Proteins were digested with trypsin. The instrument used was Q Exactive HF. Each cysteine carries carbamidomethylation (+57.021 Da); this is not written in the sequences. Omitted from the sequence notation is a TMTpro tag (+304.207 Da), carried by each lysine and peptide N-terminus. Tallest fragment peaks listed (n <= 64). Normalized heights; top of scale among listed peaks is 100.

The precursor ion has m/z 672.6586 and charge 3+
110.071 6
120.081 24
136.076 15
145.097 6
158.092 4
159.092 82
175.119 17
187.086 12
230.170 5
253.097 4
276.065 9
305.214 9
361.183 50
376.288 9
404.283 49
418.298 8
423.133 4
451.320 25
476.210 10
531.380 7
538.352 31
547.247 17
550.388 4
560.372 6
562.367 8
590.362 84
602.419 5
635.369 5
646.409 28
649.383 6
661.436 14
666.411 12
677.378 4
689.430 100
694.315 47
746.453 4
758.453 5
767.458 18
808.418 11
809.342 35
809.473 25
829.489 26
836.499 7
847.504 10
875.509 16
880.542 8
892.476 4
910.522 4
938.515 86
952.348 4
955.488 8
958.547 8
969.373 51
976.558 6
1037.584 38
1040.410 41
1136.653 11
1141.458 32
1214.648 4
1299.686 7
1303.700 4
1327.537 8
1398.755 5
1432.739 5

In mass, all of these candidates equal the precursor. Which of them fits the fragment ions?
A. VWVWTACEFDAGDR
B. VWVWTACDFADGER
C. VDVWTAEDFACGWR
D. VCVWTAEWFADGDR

Candidate B. Per candidate, the matched b and y ions number 11 for A, 15 for B, 4 for C and 2 for D.

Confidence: firm
Peaks accounted for:
175.119 y1+
361.183 y3+
476.210 y4+
547.247 y5+
694.315 y6+
809.342 y7+
969.373 y8+
1040.410 y9+
1141.458 y10+
1327.537 y11+
404.283 b1+
590.362 b2+
689.430 b3+
875.509 b4+
976.558 b5+
158.092 y1-NH3+
952.348 y8-NH3+
958.547 b5-H2O+
376.288 a1+
562.367 a2+
661.436 a3+
276.065 int CD
423.133 int CDF
120.081 F immonium
159.092 W immonium
305.214 whole tag
Probably co-isolated: ILDYEVVLTQSK (3+, m/z 672.73): y1+ 451.320, b2+ 531.380, y2+ 538.352, b3+ 646.409, y3+ 666.411, y4+ 767.458, b4+ 809.473, y5+ 880.542, b5+ 938.515, b6+ 1037.584, b7+ 1136.653